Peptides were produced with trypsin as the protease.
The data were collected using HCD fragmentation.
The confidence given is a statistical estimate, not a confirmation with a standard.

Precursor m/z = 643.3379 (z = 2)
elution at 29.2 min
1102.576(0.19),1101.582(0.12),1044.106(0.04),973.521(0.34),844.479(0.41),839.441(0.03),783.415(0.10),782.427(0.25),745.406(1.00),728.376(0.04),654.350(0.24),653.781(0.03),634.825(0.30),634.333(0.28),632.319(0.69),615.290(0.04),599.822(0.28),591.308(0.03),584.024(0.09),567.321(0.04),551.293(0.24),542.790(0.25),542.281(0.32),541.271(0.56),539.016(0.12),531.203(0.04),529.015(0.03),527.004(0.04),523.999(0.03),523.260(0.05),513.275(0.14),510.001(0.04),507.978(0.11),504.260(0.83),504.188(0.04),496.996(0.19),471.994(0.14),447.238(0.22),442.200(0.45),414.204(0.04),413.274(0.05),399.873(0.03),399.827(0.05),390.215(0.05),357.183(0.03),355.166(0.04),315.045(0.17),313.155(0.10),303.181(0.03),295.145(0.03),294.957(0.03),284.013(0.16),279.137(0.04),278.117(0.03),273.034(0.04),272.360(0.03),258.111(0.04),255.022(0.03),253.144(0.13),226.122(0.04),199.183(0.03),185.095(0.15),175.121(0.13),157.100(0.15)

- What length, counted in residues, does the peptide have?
  The peptide is 9 residues long.

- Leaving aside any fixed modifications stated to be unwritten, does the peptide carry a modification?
  Yes, acetylation on the N-terminus.

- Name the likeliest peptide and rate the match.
    [+42.0106]-RNEVLDRWR	85%
  another sequence or form	15%

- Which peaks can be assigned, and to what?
  y1	175.121
y4	632.319
y5	745.406
y6	844.479
y7	973.521
b2	313.155
b3	442.200
b4	541.271
b5	654.350
y4-NH3	615.290
y5-NH3	728.376
b2-H2O	295.145
b4-H2O	523.260
a3	414.204
a4	513.275
precursor-H2O++	634.333
precursor-NH3++	634.825

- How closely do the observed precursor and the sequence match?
  The m/z calculates to 643.3416, so the error is -5.8 ppm.

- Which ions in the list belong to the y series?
  y1, y4, y5, y6 and y7.

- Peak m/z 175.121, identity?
  That peak, m/z 175.121, is y1: the last residue (R), charge 1+.